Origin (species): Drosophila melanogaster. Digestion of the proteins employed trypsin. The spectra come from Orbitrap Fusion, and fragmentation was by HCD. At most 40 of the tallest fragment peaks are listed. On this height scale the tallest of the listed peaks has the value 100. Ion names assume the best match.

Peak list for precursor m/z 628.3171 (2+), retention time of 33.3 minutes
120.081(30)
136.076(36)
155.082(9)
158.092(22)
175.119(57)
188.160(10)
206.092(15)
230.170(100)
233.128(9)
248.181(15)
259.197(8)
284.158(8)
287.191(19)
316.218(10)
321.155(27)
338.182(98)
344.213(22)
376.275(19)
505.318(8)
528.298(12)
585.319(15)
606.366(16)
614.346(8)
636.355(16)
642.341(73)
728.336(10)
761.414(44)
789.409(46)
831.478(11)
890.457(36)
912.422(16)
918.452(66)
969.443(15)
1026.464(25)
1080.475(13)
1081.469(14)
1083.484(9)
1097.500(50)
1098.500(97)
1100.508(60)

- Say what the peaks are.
  y1 +R at 175.119, y2 +Y at 338.182, y6 at 728.336, y8 +PS at 912.422, y9 +G at 969.443, b1 +[TMT6plex]-G at 287.191, b2 +G at 344.213, b4 +PS at 528.298, b5 +G at 585.319, b6 +G at 642.341, b7 +F at 789.409, b8 +E at 918.452, y1-NH3 at 158.092, y2-NH3 at 321.155, a1 at 259.197, a2 at 316.218, a6 at 614.346, a7 at 761.414, a8 at 890.457, internal GP at 155.082, F immonium at 120.081, Y immonium at 136.076, cleaved tag at 230.170

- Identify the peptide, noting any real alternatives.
  [TMT6plex]-GGPSGGFEYR
Reliability: very strong

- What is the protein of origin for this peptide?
  Tiggrin (Tig, Q9VMD9), residues 2037 to 2046.

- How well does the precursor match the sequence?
  The theoretical value, m/z 628.3171, yields a relative error of 0.0 ppm.